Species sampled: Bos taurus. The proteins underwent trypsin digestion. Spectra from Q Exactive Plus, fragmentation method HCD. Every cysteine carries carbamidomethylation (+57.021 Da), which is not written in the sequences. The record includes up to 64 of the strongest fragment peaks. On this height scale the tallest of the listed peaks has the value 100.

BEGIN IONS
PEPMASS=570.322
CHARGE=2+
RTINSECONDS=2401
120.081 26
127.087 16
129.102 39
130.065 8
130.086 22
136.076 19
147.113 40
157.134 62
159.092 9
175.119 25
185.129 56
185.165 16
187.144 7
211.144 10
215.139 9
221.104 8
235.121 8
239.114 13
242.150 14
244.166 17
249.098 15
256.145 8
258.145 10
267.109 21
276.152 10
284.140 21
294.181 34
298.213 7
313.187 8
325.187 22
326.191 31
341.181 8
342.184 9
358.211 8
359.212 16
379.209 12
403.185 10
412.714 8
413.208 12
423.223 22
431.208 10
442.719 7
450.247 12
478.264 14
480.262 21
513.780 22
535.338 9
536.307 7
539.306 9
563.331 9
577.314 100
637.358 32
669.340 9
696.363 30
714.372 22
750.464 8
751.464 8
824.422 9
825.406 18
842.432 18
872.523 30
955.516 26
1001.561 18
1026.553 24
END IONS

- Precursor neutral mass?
  1138.629 Da, i.e. (m/z − 1.00728) × 2.

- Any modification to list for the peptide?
  No modification to report.

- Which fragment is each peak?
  [(147.113, "y1"), (294.181, "y2"), (480.262, "y3"), (577.314, "y4"), (714.372, "y5"), (842.432, "y6"), (955.516, "y7"), (478.264, "y7(2+)"), (1026.553, "y8"), (513.780, "y8(2+)"), (185.129, "b2"), (298.213, "b3"), (563.331, "b5"), (129.102, "y1-18"), (130.086, "y1-17"), (825.406, "y6-17"), (413.208, "y6-17(2+)"), (157.134, "a2"), (535.338, "a5"), (235.121, "int HP"), (242.150, "int IQ"), (256.145, "int PW-28"), (284.140, "int PW"), (313.187, "int AIQ"), (379.209, "int IQH"), (431.208, "int PWF"), (450.247, "int AIQH"), (120.081, "immonium F"), (159.092, "immonium W")]

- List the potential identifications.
  1. IAIQHPWFK, 99%

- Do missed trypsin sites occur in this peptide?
  No site was missed.

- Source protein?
  Alpha-crystallin A chain (CRYAA, P02470), residues 3 to 11.